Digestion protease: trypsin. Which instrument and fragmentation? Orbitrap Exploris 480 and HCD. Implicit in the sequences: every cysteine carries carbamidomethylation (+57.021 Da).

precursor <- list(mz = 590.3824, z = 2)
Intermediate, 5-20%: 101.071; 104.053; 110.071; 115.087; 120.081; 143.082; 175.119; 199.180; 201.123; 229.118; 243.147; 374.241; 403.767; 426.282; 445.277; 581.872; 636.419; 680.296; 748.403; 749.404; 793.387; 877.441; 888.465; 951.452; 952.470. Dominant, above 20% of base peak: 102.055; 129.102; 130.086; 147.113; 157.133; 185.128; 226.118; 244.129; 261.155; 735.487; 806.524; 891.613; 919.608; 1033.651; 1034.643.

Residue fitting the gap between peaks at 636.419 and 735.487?
Observed 99.068, residue mass 99.068, matched to valine (V).

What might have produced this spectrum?
VGLRPIVAINK
Match confidence: 99%

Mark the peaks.
129.102 (a2) | 130.086 (y1-NH3) | 147.113 (y1) | 157.133 (internal-AI-CO) | 185.128 (internal-AI) | 243.147 (y2-H2O) | 244.129 (y2-NH3) | 261.155 (y2) | 374.241 (y3) | 403.767 (b8^2) | 426.282 (b4) | 445.277 (y4) | 581.872 (precursor-NH3^2) | 636.419 (b6) | 735.487 (b7) | 806.524 (b8) | 891.613 (a9) | 919.608 (b9) | 1033.651 (b10)

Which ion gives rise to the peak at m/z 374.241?
m/z 374.241 is due to y3, that is, the last 3 residues (INK), charge 1+.